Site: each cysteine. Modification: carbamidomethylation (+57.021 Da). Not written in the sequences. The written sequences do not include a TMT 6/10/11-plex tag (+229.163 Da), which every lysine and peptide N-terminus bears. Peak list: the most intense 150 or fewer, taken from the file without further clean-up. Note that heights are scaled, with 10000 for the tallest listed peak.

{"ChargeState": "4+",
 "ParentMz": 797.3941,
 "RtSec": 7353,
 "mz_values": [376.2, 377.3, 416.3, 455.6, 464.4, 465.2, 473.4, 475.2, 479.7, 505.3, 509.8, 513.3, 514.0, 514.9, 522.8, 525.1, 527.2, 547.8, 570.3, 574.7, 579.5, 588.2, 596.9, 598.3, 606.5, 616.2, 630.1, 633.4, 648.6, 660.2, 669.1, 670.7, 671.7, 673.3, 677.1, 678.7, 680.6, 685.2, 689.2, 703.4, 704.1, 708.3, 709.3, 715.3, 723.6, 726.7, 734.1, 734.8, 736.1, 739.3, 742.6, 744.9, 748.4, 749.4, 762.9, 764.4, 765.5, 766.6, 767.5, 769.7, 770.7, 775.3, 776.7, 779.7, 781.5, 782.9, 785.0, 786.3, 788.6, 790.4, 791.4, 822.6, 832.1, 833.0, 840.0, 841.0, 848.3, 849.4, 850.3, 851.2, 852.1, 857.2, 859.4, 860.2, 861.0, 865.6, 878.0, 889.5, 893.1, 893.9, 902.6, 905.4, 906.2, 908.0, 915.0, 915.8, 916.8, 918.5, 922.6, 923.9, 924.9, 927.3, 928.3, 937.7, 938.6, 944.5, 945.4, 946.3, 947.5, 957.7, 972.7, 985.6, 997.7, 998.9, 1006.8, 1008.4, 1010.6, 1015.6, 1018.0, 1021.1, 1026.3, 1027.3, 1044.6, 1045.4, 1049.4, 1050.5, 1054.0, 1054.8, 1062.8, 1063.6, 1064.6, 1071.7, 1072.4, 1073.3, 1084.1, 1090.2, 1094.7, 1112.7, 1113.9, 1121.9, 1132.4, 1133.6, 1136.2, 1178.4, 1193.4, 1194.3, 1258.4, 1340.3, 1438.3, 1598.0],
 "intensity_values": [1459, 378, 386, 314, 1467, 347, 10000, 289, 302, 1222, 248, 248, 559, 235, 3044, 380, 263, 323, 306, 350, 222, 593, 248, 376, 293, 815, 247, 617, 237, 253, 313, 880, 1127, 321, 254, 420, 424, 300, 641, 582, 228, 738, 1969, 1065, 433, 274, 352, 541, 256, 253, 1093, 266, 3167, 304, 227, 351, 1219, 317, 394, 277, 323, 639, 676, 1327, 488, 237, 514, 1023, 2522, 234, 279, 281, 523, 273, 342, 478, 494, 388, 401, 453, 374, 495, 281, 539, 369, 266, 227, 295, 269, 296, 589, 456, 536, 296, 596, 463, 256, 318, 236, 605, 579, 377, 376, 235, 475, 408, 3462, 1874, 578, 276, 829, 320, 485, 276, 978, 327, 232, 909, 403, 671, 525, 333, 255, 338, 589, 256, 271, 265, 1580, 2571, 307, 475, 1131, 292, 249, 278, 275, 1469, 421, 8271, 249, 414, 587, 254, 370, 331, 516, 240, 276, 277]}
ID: LTTASEGCSGFQETEDSIVPNTQEK
ID confidence: high
Mods: only the fixed ones; Formula: C128[13C]8H218N32[15N]2O51S; Error: +1.0 ppm; Intensity explained: 39%; Bond coverage: 11 of 24; Protein: A-kinase anchor protein SPHKAP (Sphkap, Q6NSW3); Location: 847-871; Species: Mus musculus
Peak identities: 473.4 y6++, 1121.9 b19++, 945.4 y6, 522.8 y7++, 946.3 y6 isotope, 1112.7 b19-H2O++, 376.2 y1, 505.3 y2, 1072.4 b18++, 786.3 y12-H2O++, 1006.8 b17-H2O++ or b17-NH3++, 1015.6 b17++, 670.7 b11++, 616.2 b4 or y3-NH3, 633.4 y3, 1049.4 b8, 703.4 b5, 848.3 y5, 377.3 y1 isotope, 889.5 b7, 1050.5 b8 isotope, 1044.6 y7

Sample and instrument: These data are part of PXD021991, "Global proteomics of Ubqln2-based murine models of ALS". Species listed for the study: Homo sapiens and Mus musculus. Enzyme used for proteolysis: trypsin. Fragment ions were generated by CID. The fragment scans are low resolution (about ±0.5 m/z).